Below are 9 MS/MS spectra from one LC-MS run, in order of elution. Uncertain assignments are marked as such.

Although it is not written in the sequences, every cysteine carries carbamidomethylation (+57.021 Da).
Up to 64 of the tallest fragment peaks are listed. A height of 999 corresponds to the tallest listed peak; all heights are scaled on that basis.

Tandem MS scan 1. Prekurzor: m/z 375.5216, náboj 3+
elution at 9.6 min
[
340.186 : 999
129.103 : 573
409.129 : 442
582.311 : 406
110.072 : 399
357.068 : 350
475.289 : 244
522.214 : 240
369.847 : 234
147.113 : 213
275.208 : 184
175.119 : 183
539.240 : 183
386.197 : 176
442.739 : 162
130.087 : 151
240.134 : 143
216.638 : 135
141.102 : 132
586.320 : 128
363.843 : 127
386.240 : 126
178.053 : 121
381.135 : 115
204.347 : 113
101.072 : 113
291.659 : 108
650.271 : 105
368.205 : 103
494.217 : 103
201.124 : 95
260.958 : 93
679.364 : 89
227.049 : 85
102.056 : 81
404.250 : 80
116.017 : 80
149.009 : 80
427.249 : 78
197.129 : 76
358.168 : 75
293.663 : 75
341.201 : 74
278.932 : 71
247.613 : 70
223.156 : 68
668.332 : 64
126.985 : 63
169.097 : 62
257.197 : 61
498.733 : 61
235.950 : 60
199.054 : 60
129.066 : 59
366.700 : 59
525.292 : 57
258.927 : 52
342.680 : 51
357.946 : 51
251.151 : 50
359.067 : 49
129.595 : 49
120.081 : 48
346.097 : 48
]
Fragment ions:
147.113 y1
275.208 y2
404.250 y3
475.289 y4
427.249 y7++
409.129 b3
522.214 b4
650.271 b5
129.103 y1-H2O
130.087 y1-NH3
257.197 y2-H2O
129.595 y2-NH3++
386.240 y3-H2O
586.320 y5-NH3
293.663 y5-NH3++
381.135 a3
494.217 a4
369.847 prec-NH3+++
101.072 imm(Q)
102.056 imm(E)
110.072 imm(H)
Suggested sequence: CQ[-17.0265]HLQAEKK (prob. 0.60) or CQHLQ[-17.0265]AEKK (prob. 0.15)
Too few site-determining ions to place the modification firmly.

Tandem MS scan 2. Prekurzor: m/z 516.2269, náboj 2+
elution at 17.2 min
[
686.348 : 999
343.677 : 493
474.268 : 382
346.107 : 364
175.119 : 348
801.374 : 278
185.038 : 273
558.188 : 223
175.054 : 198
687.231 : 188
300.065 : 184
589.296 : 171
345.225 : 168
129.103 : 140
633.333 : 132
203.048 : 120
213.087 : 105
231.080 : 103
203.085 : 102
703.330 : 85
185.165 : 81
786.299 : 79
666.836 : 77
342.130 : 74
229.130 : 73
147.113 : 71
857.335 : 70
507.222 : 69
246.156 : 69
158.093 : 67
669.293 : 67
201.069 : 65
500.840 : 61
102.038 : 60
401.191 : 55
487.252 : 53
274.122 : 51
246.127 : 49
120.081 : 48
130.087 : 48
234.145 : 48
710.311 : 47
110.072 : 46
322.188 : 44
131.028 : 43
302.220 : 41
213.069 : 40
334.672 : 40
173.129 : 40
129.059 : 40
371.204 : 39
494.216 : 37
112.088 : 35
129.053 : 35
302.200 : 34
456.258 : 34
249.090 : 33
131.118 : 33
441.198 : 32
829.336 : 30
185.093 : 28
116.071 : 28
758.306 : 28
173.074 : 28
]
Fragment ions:
175.119 y1
246.156 y2
345.225 y3
474.268 y4
589.296 y5
686.348 y6
343.677 y6++
801.374 y7
401.191 y7++
231.080 b2
346.107 b3
558.188 b5
687.231 b6
786.299 b7
857.335 b8
158.093 y1-NH3
229.130 y2-NH3
456.258 y4-H2O
334.672 y6-H2O++
213.069 b2-H2O
203.085 a2
758.306 a7
829.336 a8
507.222 prec-H2O++
185.093 internal DP-CO
213.087 internal DP
342.130 internal PDE
441.198 internal PDEV
112.088 imm(R-NH3)
Suggested sequence: M[+15.9949]T[-18.0106]DPDEVAR (prob. 0.90)
PTMs: oxidation on M1 and dehydration on T2 | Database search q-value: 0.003

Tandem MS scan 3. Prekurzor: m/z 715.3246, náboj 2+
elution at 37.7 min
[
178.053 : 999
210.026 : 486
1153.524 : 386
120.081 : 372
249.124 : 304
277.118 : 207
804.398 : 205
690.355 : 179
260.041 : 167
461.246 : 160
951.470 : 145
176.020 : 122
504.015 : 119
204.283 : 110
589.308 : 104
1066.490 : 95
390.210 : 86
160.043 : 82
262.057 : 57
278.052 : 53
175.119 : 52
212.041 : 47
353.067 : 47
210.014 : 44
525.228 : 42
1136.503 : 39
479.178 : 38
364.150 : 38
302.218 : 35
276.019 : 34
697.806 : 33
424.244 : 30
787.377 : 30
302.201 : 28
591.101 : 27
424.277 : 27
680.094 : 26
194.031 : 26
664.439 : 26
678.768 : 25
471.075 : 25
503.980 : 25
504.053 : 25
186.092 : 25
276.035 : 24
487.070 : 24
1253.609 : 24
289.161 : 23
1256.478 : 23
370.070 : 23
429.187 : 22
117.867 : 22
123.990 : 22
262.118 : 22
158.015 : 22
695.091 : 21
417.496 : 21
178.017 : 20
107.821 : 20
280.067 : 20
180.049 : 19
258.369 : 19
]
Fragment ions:
175.119 y1
289.161 y2
390.210 y3
461.246 y4
589.308 y5
690.355 y6
804.398 y7
951.470 y8
1066.490 y9
1153.524 y10
277.118 b2
364.150 b3
479.178 b4
787.377 y7-NH3
1136.503 y10-NH3
249.124 a2
262.118 internal FN
120.081 imm(F)
Suggested sequence: FESN[+0.9840]FNTQATNR (prob. 0.99)
PTMs: deamidation on N4 | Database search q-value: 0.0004 | Source protein: Lysozyme C (LYZ, P00698) | Organism: Gallus gallus

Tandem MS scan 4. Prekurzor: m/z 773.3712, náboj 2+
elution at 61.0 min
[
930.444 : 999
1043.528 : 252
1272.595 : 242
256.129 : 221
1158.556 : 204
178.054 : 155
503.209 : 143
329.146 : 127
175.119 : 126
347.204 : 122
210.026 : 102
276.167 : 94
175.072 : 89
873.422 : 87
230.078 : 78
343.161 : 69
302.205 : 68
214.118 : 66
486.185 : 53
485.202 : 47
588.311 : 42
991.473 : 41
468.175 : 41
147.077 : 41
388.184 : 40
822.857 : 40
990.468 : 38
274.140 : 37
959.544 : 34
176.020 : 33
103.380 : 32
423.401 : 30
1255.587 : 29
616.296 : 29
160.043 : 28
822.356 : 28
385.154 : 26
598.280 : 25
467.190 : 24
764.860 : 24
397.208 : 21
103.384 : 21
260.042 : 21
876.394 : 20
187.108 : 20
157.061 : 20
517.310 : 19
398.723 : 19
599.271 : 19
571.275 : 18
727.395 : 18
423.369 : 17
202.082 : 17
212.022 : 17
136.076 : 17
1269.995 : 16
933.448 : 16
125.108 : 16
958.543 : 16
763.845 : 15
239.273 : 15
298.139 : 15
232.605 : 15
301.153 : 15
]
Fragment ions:
175.119 y1
276.167 y2
347.204 y3
873.422 y7
930.444 y8
1043.528 y9
1158.556 y10
1272.595 y11
175.072 b2
274.140 b3
388.184 b4
503.209 b5
616.296 b6
157.061 b2-H2O
256.129 b3-H2O
485.202 b5-H2O
486.185 b5-NH3
598.280 b6-H2O
599.271 b6-NH3
147.077 a2
764.860 prec-NH3++
187.108 internal SV
202.082 internal ND-CO
214.118 internal VN
230.078 internal ND
301.153 internal SVN
329.146 internal VND
343.161 internal NDI
Suggested sequence: SSVNDIGDD[-18.0106]WKATR (prob. 0.35) or SSVNDIGD[-18.0106]DWKATR (prob. 0.35)
Too few site-determining ions to place the modification firmly.

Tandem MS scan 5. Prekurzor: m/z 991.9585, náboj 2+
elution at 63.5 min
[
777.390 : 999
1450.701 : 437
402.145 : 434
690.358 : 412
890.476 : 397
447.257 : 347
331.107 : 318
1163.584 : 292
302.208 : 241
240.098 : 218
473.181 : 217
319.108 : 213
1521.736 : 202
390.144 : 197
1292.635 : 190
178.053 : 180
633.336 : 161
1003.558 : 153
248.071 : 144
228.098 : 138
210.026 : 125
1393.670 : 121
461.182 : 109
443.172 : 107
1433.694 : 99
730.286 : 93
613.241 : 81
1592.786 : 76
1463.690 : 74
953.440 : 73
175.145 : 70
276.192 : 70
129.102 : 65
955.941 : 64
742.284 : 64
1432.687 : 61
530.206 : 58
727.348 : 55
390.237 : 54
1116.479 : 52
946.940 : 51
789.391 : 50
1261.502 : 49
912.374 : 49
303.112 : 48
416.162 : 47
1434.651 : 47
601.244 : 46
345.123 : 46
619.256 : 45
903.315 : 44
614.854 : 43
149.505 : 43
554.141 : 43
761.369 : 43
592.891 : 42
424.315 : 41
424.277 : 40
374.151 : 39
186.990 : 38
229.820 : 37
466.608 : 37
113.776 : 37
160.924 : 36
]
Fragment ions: nothing assigned
Suggested sequence: unknown

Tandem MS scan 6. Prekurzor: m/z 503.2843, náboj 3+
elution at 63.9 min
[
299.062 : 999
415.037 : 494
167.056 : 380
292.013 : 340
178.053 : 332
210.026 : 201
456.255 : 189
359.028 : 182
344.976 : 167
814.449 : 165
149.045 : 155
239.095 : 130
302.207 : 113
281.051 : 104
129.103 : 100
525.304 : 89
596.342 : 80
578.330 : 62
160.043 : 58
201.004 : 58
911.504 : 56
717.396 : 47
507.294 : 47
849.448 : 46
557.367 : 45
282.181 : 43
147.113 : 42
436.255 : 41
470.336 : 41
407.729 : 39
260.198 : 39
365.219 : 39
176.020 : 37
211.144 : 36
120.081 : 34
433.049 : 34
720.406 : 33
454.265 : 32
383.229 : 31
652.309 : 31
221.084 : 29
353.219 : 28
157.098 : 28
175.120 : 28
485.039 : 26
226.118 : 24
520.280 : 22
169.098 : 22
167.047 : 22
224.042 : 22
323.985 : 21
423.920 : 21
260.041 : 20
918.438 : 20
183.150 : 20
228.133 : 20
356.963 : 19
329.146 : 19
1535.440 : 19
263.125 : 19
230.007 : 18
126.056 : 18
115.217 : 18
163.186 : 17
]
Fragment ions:
147.113 y1
260.198 y2
470.336 y4
557.367 y5
717.396 y6
814.449 y7
407.729 y7++
911.504 y8
456.255 y8++
169.098 b2
282.181 b3
353.219 b4
454.265 b5
525.304 b6
596.342 b7
129.103 y1-H2O
436.255 b5-H2O
507.294 b6-H2O
578.330 b7-H2O
Suggested sequence: APLATAAPPCSPLLK with an M+1 precursor (prob. 0.99)
PTMs: only the fixed ones | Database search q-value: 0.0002 | Source protein: CCAAT/enhancer-binding protein epsilon (CEBPE, Q15744) | Organism: Homo sapiens

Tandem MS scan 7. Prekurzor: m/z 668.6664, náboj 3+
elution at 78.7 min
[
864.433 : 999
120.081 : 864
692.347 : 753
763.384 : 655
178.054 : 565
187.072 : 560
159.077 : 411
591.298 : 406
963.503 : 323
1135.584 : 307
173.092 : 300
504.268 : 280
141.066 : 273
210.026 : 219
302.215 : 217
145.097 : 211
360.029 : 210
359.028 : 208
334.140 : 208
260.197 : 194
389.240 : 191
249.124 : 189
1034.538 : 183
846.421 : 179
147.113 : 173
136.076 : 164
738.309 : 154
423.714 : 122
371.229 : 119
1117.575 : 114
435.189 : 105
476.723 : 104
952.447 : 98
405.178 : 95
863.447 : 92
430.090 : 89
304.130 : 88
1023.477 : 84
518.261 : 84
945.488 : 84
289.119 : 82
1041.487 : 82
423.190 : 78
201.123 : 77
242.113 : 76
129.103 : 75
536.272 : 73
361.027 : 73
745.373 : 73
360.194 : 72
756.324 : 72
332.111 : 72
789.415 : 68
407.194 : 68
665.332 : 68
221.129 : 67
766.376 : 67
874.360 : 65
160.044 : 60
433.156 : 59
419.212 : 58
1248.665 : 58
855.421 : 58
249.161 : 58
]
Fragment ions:
147.113 y1
260.197 y2
389.240 y3
504.268 y4
591.298 y5
692.347 y6
763.384 y7
864.433 y8
963.503 y9
1034.538 y10
1135.584 y11
1248.665 y12
187.072 b2
334.140 b3
435.189 b4
756.324 b7
1041.487 b10
129.103 y1-H2O
371.229 y3-H2O
745.373 y7-H2O
846.421 y8-H2O
423.714 y8-H2O++
945.488 y9-H2O
1117.575 y11-H2O
738.309 b7-H2O
952.447 b9-H2O
1023.477 b10-H2O
159.077 a2
407.194 a4
145.097 internal TA-CO
173.092 internal TA
201.123 internal VT
221.129 internal FT-CO
249.124 internal FT
332.111 internal SN[+0.9840]E
423.190 internal TGTY
433.156 internal TSN[+0.9840]E
120.081 imm(F)
136.076 imm(Y)
Suggested sequence: GEFTGTYITAVTATSN[+0.9840]EIK (prob. 0.99)
PTMs: deamidation on N16 | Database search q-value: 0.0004 | Source protein: Avidin (AVD, P02701) | Organism: Gallus gallus

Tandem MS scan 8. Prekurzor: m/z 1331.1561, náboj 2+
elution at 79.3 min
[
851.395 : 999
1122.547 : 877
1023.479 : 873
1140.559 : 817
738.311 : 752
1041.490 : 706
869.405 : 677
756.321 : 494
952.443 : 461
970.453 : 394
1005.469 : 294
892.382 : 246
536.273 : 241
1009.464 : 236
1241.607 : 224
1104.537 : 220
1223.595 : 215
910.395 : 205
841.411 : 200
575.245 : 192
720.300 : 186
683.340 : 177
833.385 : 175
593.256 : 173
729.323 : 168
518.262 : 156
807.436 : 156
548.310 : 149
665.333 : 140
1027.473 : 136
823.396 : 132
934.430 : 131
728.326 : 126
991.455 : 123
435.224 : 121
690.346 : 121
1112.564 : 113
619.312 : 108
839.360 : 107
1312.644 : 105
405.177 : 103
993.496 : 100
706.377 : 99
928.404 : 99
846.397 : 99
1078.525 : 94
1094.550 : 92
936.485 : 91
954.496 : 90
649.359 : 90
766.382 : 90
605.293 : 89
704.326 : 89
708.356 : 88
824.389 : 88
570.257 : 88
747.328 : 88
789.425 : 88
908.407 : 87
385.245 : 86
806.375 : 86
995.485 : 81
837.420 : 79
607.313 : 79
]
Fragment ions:
823.396 y7
1009.464 y8
1223.595 y21++
435.224 b4
1122.547 b10
806.375 y7-NH3
991.455 y8-H2O
1005.469 y17-H2O++
1104.537 b10-H2O
1094.550 a10
Suggested sequence: ITGYVVEMQTKGSEKWSTCTQVK with an M+1 precursor (prob. 0.60)

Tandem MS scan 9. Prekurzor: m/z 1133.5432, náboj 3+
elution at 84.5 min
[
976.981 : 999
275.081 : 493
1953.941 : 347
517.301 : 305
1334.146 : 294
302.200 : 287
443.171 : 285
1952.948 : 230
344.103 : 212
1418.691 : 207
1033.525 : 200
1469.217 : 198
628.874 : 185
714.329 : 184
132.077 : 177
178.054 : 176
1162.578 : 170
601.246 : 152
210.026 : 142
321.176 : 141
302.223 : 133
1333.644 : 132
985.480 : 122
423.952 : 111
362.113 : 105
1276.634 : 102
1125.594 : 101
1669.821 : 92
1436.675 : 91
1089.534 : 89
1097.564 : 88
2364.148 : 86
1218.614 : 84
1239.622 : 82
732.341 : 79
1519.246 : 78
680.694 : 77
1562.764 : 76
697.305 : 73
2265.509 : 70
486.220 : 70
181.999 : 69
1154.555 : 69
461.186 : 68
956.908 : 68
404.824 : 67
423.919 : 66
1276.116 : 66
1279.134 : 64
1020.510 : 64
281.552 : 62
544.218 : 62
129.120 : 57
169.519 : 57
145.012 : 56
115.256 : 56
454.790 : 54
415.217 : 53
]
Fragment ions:
321.176 y3
517.301 y5
1125.594 y10
1239.622 y11
1669.821 y15
1952.948 y18
976.981 y18++
1033.525 y19++
1097.564 y20++
1218.614 y22++
1276.116 y23++
1333.644 y24++
1418.691 y26++
1469.217 y27++
275.081 b2
362.113 b3
461.186 b4
732.341 b7
344.103 b3-H2O
443.171 b4-H2O
544.218 b5-H2O
601.246 b6-H2O
714.329 b7-H2O
486.220 internal DLEQ
1334.146 y24++ iso1
1953.941 y18 iso1
Suggested sequence: NCSVTGIDDLEQIPADTTDINHLETQPVSSK with an M+1 precursor (prob. 0.99)
PTMs: only the fixed ones | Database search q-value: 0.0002 | Source protein: Outer kinetochore KNL1 complex subunit KNL1 (KNL1, Q8NG31) | Organism: Homo sapiens

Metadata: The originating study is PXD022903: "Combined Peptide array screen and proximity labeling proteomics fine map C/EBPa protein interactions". The sample comes from Homo sapiens. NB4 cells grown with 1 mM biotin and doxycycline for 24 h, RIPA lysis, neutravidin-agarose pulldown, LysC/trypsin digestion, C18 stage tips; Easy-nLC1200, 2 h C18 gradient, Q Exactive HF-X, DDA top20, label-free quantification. The sample: strain: NB4; material: cells; extract: neutravidin pulldown of biotinylated proteins; method: BioID, label-free DDA, Q Exactive HF-X. Protein cleavage by trypsin. Frag. method: HCD.